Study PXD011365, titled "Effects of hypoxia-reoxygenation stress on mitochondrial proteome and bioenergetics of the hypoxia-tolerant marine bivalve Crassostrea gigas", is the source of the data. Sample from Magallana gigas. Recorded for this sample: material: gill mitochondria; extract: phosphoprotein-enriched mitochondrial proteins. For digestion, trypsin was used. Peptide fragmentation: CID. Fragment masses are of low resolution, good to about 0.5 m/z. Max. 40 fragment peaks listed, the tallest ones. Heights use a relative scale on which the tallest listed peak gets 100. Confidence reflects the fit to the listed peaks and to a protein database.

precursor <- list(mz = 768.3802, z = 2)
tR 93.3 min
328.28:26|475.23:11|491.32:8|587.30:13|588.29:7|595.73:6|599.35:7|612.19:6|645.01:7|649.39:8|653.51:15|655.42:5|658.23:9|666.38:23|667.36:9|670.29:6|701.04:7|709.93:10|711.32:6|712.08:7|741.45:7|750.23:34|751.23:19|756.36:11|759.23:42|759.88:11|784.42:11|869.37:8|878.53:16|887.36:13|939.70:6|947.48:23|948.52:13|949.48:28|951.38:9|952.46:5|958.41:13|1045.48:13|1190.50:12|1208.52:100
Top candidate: NQC[Propionamide]GIATQASYPLV (more likely than not, 70%); or none of these (less likely, 30%)
Observed mass: 1534.746 Da
Fragment ions: 328.28 [y3]; 491.32 [y4]; 587.30 [b5]; 649.39 [y6]; 658.23 [b6]; 741.45 [b7-H2O]; 759.23 [precursor-H2O^2]; 869.37 [b8-H2O]; 878.53 [y8]; 887.36 [b8]; 949.48 [y9]; 958.41 [b9]; 1045.48 [b10]; 1190.50 [b11-H2O]; 1208.52 [b11]